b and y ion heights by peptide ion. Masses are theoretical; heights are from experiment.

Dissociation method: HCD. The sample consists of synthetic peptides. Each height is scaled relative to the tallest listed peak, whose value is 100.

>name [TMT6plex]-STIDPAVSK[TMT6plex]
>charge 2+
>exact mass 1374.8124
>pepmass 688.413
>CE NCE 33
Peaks
317.2022   6 "b1"
376.2757   17 "y1"
418.2499   9 "b2"
463.3078   13 "y2"
531.3340   11 "b3"
562.3762   5 "y3"
633.4133   3 "y4"
646.3609   100 "b4"
730.4661   91 "y5"
814.4508   4 "b6"
845.4930   10 "y6"
913.5192   5 "b7"
958.5771   2 "y7"
1000.5513   3 "b8"
1059.6248   2 "y8"

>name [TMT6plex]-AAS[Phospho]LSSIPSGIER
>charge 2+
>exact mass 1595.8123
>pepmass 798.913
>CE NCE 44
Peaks
175.1190   100 "y1"
301.2073   78 "b1"
304.1616   12 "y2"
372.2444   36 "b2"
417.2456   4 "y3"
474.2671   10 "y4"
561.2991   4 "y5"
658.3519   41 "y6"
771.4359   9 "y7"
858.4680   5 "y8"
945.5000   9 "y9"
1058.5841   5 "y10"

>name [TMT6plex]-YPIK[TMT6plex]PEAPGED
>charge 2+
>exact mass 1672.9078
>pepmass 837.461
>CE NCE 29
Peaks
393.2336   99 "b1"
417.1616   54 "y4"
488.1987   12 "y5"
490.2863   5 "b2"
529.3442   3 "b5^2"
593.8654   74 "b6^2"
603.3704   9 "b3"
629.3840   100 "b7^2"
641.3480   9 "y10^2"
677.9104   7 "b8^2"
706.4211   10 "b9^2"
714.2941   21 "y7"
770.9424   58 "b10^2"
960.6282   25 "b4"
1071.5520   10 "y8"
1186.7236   7 "b6"
1257.7607   18 "b7"
1281.6888   69 "y10"

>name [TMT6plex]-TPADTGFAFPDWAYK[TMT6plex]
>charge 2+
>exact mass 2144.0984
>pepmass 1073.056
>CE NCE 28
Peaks
331.2179   100 "b1"
376.2757   35 "y1"
499.3078   8 "b3"
539.3391   32 "y2"
610.3762   18 "y3"
614.3347   85 "b4"
715.3824   14 "b5"
772.4039   6 "b6"
796.4555   70 "y4"
907.9512   33 "y14^2"
911.4824   3 "y5"
919.4723   13 "b7"
990.5094   23 "b8"
1008.5352   63 "y6"
1137.5778   34 "b9"
1155.6036   16 "y7"
1226.6407   10 "y8"
1349.6575   20 "b11"
1373.7091   2 "y9"
1430.7306   4 "y10"
1531.7783   13 "y11"
1535.7368   2 "b12"
1606.7739   2 "b13"
1814.8951   4 "y14"

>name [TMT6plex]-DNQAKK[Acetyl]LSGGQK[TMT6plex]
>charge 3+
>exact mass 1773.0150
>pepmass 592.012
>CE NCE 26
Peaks
353.2083   7 "y5^2"
376.2757   23 "y1"
393.7190   4 "b5^2"
478.7718   34 "b6^2"
504.3343   6 "y2"
535.3138   32 "b7^2"
561.3558   11 "y3"
578.8298   16 "b8^2"
618.3773   37 "y4"
705.4092   100 "y5"
786.4307   8 "b5"
818.4933   19 "y6"
1069.6204   5 "b7"

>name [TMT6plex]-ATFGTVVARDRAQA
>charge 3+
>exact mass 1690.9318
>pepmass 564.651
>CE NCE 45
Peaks
218.1135   7 "y2"
289.1506   3 "y3"
301.2073   42 "b1"
358.6935   2 "y6^2"
402.2550   74 "b2"
445.2518   46 "y4"
493.2805   2 "y9^2"
549.3234   39 "b3"
560.2787   18 "y5"
566.8375   3 "b9^2"
572.3151   4 "y11^2"
606.3448   100 "b4"
624.3509   20 "b10^2"
645.8493   9 "y12^2"
696.3731   8 "y13^2"
707.3926   83 "b5"
737.9200   3 "b12^2"
787.4169   2 "y7"
806.4610   21 "b6"
886.4854   2 "y8"
905.5294   4 "b7"
1143.6229   3 "y11"

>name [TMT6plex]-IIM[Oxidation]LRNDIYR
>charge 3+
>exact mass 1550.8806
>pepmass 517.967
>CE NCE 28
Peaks
175.1190   78 "y1"
338.1823   11 "y2"
343.2543   33 "b1"
451.2664   89 "y3"
456.3383   44 "b2"
551.3181   100 "b7^2"
566.2933   22 "y4"
603.3737   22 "b3"
607.8600   44 "b8^2"
680.3362   44 "y5"
689.3917   22 "b9^2"

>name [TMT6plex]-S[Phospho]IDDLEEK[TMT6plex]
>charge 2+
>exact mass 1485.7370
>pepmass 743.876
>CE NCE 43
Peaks
376.2757   100 "y1"
397.1686   23 "b1"
505.3183   59 "y2"
634.3609   22 "y3"
740.3065   6 "b4"
747.4450   36 "y4"
862.4719   23 "y5"
977.4989   6 "y6"

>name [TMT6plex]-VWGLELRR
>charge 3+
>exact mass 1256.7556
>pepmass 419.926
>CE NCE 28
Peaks
175.1190   26 "y1"
222.6557   100 "y3^2"
287.1770   4 "y4^2"
329.2386   8 "b1"
331.2201   2 "y2"
343.7190   3 "y5^2"
372.2298   2 "y6^2"
444.3041   5 "y3"
465.2694   13 "y7^2"
515.3179   5 "b2"
542.3292   19 "b7^2"
572.3394   32 "b3"
573.3467   11 "y4"
685.4235   10 "b4"
686.4308   3 "y5"
814.4661   18 "b5"

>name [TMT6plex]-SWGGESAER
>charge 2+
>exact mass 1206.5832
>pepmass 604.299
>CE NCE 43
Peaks
175.1190   100 "y1"
304.1616   6 "y2"
317.2022   38 "b1"
375.1987   6 "y3"
446.2014   2 "y8^2"
462.2307   35 "y4"
503.2816   14 "b2"
560.3030   17 "b3"
591.2733   2 "y5"
617.3245   25 "b4"
648.2947   5 "y6"
705.3162   19 "y7"
746.3671   32 "b5"
833.3991   27 "b6"
891.3955   14 "y8"
904.4362   9 "b7"